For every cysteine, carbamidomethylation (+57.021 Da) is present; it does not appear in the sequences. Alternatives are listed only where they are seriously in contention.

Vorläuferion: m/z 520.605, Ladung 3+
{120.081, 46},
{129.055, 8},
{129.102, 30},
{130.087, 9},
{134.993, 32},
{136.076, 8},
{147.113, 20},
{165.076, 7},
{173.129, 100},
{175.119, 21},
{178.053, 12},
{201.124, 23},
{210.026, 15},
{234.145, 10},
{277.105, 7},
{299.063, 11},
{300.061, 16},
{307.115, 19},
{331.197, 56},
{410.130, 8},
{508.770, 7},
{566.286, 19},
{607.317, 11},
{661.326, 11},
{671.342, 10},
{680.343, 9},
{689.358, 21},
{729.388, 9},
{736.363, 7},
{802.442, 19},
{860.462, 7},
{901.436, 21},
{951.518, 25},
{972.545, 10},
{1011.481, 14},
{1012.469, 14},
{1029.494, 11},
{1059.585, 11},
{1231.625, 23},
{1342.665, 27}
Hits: {"SLQGDSGLISRDPSK": "99%"}
PTMs: none; Formula: C64H110N20O25; Intensity explained: 53%; Order taken from the database: S1-L2, G4-D5, G7-L8, S10-D12
Matched peaks:
- 129.102: y1-H2O
- 130.087: y1-NH3
- 147.113: y1
- 173.129: a2
- 201.124: b2
- 234.145: y2
- 331.197: y3
- 607.317: y12-H2O++
- 671.342: y6-H2O
- 680.343: y13++
- 689.358: y6
- 802.442: y7
- 972.545: y9
- 1059.585: y10
- 1231.625: y12
- 1342.665: y13-NH3

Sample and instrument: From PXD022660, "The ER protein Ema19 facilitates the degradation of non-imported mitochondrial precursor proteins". Organisms in this study: Chlamydomonas reinhardtii and Saccharomyces cerevisiae. Experimental condition: material: cell lysate; medium: full medium with 2% glucose; extract: GFP-Trap co-immunoprecipitation, on-bead tryptic digest. Proteins were cut into peptides with trypsin. MS instrument: Q Exactive HF. Processing: isotope clusters collapsed and converted to charge 1; other peaks left as measured.